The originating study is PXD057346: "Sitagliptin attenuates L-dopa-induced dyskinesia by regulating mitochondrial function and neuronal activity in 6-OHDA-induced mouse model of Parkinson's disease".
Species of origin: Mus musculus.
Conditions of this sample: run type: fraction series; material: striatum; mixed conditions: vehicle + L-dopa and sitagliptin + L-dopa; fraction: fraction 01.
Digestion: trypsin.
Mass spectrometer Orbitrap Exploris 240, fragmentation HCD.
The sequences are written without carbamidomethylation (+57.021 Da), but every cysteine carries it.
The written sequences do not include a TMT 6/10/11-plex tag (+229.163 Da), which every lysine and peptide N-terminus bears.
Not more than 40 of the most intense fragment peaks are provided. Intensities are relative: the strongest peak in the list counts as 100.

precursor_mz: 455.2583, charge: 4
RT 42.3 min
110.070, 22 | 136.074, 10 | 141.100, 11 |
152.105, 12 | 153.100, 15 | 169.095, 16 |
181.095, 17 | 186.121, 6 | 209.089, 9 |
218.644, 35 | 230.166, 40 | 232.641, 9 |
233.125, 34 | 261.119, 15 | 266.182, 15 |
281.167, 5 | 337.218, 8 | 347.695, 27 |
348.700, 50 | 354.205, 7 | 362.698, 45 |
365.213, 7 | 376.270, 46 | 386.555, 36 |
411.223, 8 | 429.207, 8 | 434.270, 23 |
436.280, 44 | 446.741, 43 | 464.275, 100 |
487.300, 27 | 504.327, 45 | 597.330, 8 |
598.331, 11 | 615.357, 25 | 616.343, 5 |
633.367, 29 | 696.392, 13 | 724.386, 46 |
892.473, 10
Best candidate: PHPYPALT[-18.0106]PEQK (0.85)
PTMs: dehydration on T8
Theoretical neutral mass: 1817.0241 Da
Precursor error: -11.0 ppm
Matched intensity: 74%
Protein: Fructose-bisphosphate aldolase A (Aldoa, P05064)
Protein's organism: Mus musculus
Neutral mass: 1817.004 Da
Explained peaks: 376.27 (y(1)) | 504.33 (y(2)) | 633.37 (y(3)) | 464.28 (b(2)) | 232.64 (b(2)^2) | 281.17 (b(3)^2) | 724.39 (b(4)) | 362.70 (b(4)^2) | 411.22 (b(5)^2) | 892.47 (b(6)) | 446.74 (b(6)^2) | 487.30 (y(2)-17) | 615.36 (y(3)-18) | 616.34 (y(3)-17) | 436.28 (a(2)) | 696.39 (a(4)) | 141.10 (internal PA-28) | 153.10 (internal T[-18.0106]P-28) | 169.10 (internal PA) | 181.10 (internal T[-18.0106]P) | 233.13 (internal PY-28) | 261.12 (internal PY) | 365.21 (internal PALT[-18.0106]) | 429.21 (internal PYPA) | 110.07 (imm. H) | 136.07 (imm. Y) | 230.17 (tag ion)